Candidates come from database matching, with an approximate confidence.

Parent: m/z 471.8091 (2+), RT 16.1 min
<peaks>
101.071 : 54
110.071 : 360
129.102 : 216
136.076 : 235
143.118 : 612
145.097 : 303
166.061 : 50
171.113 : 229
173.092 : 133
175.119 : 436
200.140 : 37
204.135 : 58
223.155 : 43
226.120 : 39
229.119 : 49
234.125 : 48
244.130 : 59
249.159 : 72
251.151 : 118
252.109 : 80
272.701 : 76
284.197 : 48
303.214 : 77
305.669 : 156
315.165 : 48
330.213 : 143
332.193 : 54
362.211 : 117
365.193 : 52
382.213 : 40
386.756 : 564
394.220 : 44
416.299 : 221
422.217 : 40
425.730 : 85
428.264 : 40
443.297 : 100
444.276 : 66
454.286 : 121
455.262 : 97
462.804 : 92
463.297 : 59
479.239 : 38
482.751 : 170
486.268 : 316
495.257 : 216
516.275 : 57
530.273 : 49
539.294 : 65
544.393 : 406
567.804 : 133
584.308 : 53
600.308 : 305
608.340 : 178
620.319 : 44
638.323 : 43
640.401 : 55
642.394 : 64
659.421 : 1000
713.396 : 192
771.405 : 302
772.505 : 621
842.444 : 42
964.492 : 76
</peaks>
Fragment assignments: 175.12 y1 +R; 303.21 y2 +K; 416.30 y3 +L; 544.39 y4 +K; 272.70 y4(2+); 659.42 y5 +D; 330.21 y5(2+); 772.51 y6 +I; 386.76 y6(2+); 443.30 y7(2+) +L; 171.11 b2 +GL; 284.20 b3 +I; 640.40 b6 +DKL; 642.39 y5-NH3; 143.12 a2; 462.80 p-H2O(2+); 463.30 p-NH3(2+); 229.12 ID internal; 244.13 DK internal
Putative peptide: GLIDKLKR
Probability: 0.99
Chemical formula: C42H79N13O11
Precursor mass error: +1.5 ppm
Share of listed intensity explained: 49%
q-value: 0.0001
Protein's organism: Akkermansia muciniphila
Measured neutral mass: 941.604 Da
Residues the ladder does not order: none
Another precursor seems to contribute: TAYLYQGK/2 at m/z 472.25, with 173.09 b2; 204.14 y2; 332.19 y3; 495.26 y4; 608.34 y5; 771.41 y6; 842.44 y7

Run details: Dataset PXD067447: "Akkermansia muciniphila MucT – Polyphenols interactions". Biological source: Akkermansia muciniphila ATCC BAA-835. Recorded for this sample: strain: MucT (ATCC BAA-835); material: cells; medium: basal medium; treatment: vehicle control; time: 12 h. Cleaved with trypsin. The instrument in this experiment was Orbitrap Exploris 480; ions were fragmented by HCD.